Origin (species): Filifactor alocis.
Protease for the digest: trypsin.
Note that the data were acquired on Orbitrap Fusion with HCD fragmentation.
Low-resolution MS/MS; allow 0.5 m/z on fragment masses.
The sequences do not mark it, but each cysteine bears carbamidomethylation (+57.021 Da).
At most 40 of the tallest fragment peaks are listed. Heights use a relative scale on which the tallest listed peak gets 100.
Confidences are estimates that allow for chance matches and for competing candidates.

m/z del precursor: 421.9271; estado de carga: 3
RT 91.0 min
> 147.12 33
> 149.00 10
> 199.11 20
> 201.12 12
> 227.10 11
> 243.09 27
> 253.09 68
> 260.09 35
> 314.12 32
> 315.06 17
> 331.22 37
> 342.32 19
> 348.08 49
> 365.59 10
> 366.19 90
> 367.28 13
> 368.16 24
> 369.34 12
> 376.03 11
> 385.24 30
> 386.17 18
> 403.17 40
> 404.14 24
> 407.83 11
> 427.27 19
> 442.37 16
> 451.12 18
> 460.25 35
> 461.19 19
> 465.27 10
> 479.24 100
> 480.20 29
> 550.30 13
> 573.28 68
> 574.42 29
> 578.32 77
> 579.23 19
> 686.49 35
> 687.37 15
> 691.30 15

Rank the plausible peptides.
HDLLVILEALK (prob. 99%)

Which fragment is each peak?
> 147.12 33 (y1)
> 149.00 10 (?)
> 199.11 20 (?)
> 201.12 12 (?)
> 227.10 11 (?)
> 243.09 27 (?)
> 253.09 68 (b2)
> 260.09 35 (y2)
> 314.12 32 (?)
> 315.06 17 (?)
> 331.22 37 (y3)
> 342.32 19 (?)
> 348.08 49 (?)
> 365.59 10 (?)
> 366.19 90 (b3)
> 367.28 13 (b3 isotope)
> 368.16 24 (?)
> 369.34 12 (?)
> 376.03 11 (?)
> 385.24 30 (?)
> 386.17 18 (?)
> 403.17 40 (b7 2+)
> 404.14 24 (?)
> 407.83 11 (?)
> 427.27 19 (?)
> 442.37 16 (?)
> 451.12 18 (?)
> 460.25 35 (y4)
> 461.19 19 (?)
> 465.27 10 (?)
> 479.24 100 (b4)
> 480.20 29 (b4 isotope)
> 550.30 13 (b10-H2O 2+ or a5)
> 573.28 68 (y5)
> 574.42 29 (y5 isotope)
> 578.32 77 (b5)
> 579.23 19 (b5 isotope)
> 686.49 35 (y6)
> 687.37 15 (y6 isotope)
> 691.30 15 (b6)

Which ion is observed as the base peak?
The signal at m/z 479.24 corresponds to b4, namely the first 4 residues (HDLL), charge 1+.

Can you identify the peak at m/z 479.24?
m/z 479.24 is b4: the first 4 residues (HDLL), charge 1+.

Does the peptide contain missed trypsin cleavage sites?
None.